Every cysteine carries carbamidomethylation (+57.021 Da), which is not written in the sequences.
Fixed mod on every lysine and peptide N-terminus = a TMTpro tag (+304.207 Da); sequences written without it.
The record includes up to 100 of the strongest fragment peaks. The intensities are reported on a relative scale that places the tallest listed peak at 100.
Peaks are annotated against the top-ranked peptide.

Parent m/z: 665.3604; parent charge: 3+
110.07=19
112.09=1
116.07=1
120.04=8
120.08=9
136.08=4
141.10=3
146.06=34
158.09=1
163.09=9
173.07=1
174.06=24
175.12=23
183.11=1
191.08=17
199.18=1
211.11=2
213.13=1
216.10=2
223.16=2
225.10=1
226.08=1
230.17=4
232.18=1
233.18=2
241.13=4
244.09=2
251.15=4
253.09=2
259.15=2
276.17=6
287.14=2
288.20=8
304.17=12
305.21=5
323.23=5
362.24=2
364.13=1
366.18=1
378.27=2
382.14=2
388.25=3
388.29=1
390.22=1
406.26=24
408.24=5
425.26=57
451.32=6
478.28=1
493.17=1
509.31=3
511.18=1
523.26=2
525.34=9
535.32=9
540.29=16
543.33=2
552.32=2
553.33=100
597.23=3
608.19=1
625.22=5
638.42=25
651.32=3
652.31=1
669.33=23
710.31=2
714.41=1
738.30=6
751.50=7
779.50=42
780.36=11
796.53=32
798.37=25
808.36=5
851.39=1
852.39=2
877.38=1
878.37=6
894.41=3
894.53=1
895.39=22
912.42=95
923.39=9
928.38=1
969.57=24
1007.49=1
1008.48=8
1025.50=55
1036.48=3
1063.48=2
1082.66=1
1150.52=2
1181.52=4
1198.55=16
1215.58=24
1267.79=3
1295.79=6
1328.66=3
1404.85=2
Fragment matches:
  175.12 y1
  288.20 y2
  425.26 y3
  213.13 y3++
  540.29 y4
  669.33 y5
  798.37 y6
  912.42 y7
  1025.50 y8
  1215.58 y9
  1328.66 y10
  406.26 b1
  553.33 b2
  779.50 b4
  969.57 b5
  1082.66 b6
  158.09 y1-NH3
  408.24 y3-NH3
  523.26 y4-NH3
  651.32 y5-H2O
  652.31 y5-NH3
  780.36 y6-H2O
  894.41 y7-H2O
  895.39 y7-NH3
  1007.49 y8-H2O
  1008.48 y8-NH3
  1198.55 y9-NH3
  535.32 b2-H2O
  378.27 a1
  525.34 a2
  638.42 a3
  751.50 a4
  216.10 internal NE-CO
  223.16 internal HI-CO
  225.10 internal DH-CO
  226.08 internal NE-H2O
  244.09 internal NE
  251.15 internal HI
  253.09 internal DH
  276.17 internal IW[Trp->Kynurenin]-CO
  304.17 internal IW[Trp->Kynurenin]
  364.13 internal EDH-H2O
  366.18 internal DHI
  382.14 internal EDH
  511.18 internal EEDH
  110.07 immonium H
  112.09 immonium R-NH3
  120.08 immonium F
  305.21 whole tag
Best hit: TFLIW[Trp->Kynurenin]INEEDHIR
Probability: 0.90
Mods: oxidation to kynurenine on W5
Elemental formula: C85[13C]7H141N21[15N]2O26
Calculated mass: 1993.0594 Da
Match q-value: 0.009
Protein's organism: Python bivittatus
Order taken from the database: none

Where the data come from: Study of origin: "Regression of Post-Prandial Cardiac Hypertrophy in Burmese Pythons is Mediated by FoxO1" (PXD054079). This sample is of Python bivittatus origin. Recorded for this sample: material: heart ventricle tissue; mixed: pooled feeding timepoints (TMT multiplex). Protease used: trypsin. The instrument in this experiment was Q Exactive HF-X. Charge deconvolution was applied to those fragments whose charge was readable.